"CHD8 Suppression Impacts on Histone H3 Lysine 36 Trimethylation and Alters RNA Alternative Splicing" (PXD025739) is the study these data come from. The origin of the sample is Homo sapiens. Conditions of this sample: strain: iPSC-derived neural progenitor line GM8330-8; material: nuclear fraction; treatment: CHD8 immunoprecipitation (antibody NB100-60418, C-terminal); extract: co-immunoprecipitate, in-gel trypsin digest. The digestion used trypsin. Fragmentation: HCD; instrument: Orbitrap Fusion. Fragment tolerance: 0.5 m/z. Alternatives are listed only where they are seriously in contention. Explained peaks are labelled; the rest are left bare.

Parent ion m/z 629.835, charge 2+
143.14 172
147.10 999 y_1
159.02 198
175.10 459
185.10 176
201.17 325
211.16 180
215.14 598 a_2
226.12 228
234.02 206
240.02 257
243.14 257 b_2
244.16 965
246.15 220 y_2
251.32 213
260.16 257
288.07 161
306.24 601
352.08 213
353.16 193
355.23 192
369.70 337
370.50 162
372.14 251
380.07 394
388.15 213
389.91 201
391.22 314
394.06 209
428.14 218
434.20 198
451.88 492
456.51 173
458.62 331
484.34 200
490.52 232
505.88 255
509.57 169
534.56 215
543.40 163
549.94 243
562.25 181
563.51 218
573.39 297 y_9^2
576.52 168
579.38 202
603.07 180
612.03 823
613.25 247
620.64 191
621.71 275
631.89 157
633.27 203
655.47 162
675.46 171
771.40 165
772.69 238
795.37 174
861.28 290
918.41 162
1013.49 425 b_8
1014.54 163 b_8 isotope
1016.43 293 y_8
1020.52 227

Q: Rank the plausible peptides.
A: LEDELRQEVK
Conf.: 95%

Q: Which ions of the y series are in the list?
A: y1, y2, y8 and y9.